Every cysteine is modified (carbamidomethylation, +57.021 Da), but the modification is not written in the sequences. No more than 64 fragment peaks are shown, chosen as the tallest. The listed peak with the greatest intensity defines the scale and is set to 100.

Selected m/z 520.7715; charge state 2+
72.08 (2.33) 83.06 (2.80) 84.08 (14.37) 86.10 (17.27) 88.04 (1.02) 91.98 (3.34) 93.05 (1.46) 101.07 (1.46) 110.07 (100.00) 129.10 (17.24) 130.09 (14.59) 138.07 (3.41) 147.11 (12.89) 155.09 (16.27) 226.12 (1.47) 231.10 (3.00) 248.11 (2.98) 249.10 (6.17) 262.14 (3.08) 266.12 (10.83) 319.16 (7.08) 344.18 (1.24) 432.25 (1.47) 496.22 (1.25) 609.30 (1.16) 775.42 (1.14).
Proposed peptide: HQTELLGDK 99%
PTMs: none; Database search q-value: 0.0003; From protein: Enolase (eno, A0A191W6B1)
Fragment ions: K-NH3 immonium 84.08 | L/I immonium 86.10 | D immonium 88.04 | Q immonium 101.07 | H immonium 110.07 | y1-H2O 129.10 | y1-NH3 130.09 | y1 147.11 | int. TE 231.10 | b2-H2O 248.11 | b2-NH3 249.10 | y2 262.14 | b2 266.12 | y3 319.16 | int. TEL 344.18 | y4 432.25 | b4 496.22 | b5 609.30 | y7 775.42

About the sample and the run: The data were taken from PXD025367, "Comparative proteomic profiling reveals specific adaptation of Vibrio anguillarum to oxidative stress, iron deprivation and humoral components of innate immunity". The origin of the sample is Vibrio anguillarum. The peptides come from proteins digested with trypsin. How were the spectra acquired? On Q Exactive, using HCD.